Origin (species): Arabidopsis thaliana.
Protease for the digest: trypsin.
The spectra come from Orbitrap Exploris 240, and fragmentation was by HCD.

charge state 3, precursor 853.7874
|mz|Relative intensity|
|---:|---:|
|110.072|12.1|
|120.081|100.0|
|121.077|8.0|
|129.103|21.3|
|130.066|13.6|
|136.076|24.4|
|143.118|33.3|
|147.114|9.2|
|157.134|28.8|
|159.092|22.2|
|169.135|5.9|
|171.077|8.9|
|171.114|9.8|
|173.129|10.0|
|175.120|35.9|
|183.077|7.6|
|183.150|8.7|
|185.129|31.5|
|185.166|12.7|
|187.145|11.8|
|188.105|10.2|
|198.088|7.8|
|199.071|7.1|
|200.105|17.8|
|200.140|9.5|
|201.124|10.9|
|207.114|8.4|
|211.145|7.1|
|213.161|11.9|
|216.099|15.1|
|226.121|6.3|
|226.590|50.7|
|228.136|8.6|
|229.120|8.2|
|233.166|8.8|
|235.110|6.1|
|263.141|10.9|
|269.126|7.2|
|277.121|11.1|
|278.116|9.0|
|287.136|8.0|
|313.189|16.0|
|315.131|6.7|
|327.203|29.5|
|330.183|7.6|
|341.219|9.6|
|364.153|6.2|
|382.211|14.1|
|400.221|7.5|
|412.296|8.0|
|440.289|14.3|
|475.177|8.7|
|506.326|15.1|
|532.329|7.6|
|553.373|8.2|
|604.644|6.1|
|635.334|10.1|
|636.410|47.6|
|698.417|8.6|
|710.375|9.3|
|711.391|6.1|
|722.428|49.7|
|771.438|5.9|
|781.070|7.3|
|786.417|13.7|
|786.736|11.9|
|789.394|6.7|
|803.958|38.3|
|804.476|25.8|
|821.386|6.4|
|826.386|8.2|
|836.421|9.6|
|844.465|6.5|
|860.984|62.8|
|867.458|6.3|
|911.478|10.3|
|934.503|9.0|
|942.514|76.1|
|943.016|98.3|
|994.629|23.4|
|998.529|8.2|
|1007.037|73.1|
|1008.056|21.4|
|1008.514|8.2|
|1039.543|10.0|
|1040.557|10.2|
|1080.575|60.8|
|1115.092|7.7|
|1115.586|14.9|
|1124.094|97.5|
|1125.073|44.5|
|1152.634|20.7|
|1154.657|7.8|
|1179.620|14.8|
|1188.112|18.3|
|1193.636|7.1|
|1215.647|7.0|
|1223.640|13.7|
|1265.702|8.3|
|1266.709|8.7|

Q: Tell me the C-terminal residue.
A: It is arginine (R).

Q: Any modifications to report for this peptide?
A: Negative.

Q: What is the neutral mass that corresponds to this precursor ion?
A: 2558.340 Da, obtained as 3 × (m/z − 1.00728).

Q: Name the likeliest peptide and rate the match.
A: LAQSFEYNYGDFIPILRPFLR
Confidence: 99%
Other contenders: none found

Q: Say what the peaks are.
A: 175.120 y1 +R | 532.329 y4 +PFL | 506.326 y8++ | 636.410 y10++ +FI | 722.428 y12++ +GD | 803.958 y13++ +Y | 860.984 y14++ +N | 942.514 y15++ +Y | 1007.037 y16++ +E | 1080.575 y17++ +F | 1124.094 y18++ +S | 1188.112 y19++ +Q | 1223.640 y20++ +A | 185.129 b2 +LA | 313.189 b3 +Q | 400.221 b4 +S | 994.629 y8-NH3 | 998.529 y16-NH3++ | 1115.092 y18-H2O++ | 1115.586 y18-NH3++ | 1179.620 y19-NH3++ | 382.211 b4-H2O | 821.386 b7-H2O | 157.134 a2 | 183.150 internal IP-CO | 188.105 internal QS-CO | 198.088 internal QS-H2O | 200.105 internal AQ | 207.114 internal SF-CO | 211.145 internal IP | 216.099 internal QS | 235.110 internal SF | 269.126 internal AQS-H2O | 277.121 internal FE | 278.116 internal YN | 287.136 internal AQS | 364.153 internal SFE | 120.081 imm. F | 136.076 imm. Y | 943.016 y15++ iso1